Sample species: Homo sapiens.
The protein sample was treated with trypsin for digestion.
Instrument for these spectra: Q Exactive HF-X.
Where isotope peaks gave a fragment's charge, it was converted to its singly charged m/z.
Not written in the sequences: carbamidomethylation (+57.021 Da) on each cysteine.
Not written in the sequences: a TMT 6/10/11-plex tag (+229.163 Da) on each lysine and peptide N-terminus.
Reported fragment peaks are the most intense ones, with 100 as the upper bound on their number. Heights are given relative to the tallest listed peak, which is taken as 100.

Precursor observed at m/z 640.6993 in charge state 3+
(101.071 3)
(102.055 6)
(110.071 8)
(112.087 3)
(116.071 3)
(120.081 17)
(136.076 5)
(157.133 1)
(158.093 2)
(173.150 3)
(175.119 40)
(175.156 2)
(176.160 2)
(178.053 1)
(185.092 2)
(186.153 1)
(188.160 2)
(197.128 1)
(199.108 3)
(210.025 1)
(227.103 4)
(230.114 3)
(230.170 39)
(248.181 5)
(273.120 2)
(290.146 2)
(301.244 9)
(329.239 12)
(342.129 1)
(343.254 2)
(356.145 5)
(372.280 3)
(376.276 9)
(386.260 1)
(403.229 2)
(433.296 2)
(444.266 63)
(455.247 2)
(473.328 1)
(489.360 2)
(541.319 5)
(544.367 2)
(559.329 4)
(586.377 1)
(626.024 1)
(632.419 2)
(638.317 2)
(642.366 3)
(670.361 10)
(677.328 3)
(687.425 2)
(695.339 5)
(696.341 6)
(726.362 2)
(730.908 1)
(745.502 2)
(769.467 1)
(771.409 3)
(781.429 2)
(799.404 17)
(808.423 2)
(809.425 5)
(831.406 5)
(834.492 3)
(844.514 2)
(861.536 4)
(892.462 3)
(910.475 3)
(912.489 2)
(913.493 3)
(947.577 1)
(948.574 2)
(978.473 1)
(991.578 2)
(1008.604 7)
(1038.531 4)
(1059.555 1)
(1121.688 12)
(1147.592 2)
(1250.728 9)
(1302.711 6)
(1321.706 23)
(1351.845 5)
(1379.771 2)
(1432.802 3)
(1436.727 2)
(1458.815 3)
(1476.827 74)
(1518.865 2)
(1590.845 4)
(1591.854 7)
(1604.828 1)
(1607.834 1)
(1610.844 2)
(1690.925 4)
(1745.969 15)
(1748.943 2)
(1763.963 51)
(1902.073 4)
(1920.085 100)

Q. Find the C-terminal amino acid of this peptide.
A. Arginine, i.e. R.

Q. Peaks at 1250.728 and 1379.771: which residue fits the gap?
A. gap=129.043; residue=glutamate (E); residue mass=129.043

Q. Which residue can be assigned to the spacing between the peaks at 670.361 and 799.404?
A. Delta = 129.043; match: glutamate (E) (residue mass 129.043).

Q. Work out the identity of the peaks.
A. 175.12: y(1)+ +R | 290.15: y(2)+ +D | 403.23: y(3)+ +L | 861.54: y(5)+ +TK | 1008.60: y(6)+ +F | 1121.69: y(7)+ +L | 1250.73: y(8)+ +E | 1379.77: y(9)+ +E | 1476.83: y(10)+ +P | 1591.85: y(11)+ +D | 329.24: b(1)+ +V | 444.27: b(2)+ +D | 541.32: b(3)+ +P | 670.36: b(4)+ +E | 799.40: b(5)+ +E | 912.49: b(6)+ +L | 1059.56: b(7)+ +F | 1745.97: b(11)+ | 158.09: y(1)-NH3+ | 273.12: y(2)-NH3+ | 844.51: y(5)-NH3+ | 991.58: y(6)-NH3+ | 1458.82: y(10)-H2O+ | 301.24: a(1)+ | 642.37: a(4)+ | 771.41: a(5)+ | 1920.09: prec+ | 199.11: internal-PE-CO | 227.10: internal-PE | 342.13: internal-DPE | 356.15: internal-PEE | 586.38: internal-KLD | 687.43: internal-TKLD | 102.06: imm E | 112.09: imm R-NH3 | 120.08: imm F | 230.17: tag ion

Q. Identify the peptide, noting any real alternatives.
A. VDPEELFTKLDR
Assignment confidence: almost certain, 99%
Other possibilities: n/a

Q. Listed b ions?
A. b1, b2, b3, b4, b5, b6, b7 and b11.

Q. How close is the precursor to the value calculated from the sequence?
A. The theoretical value, m/z 640.6996, yields a relative error of -0.5 ppm.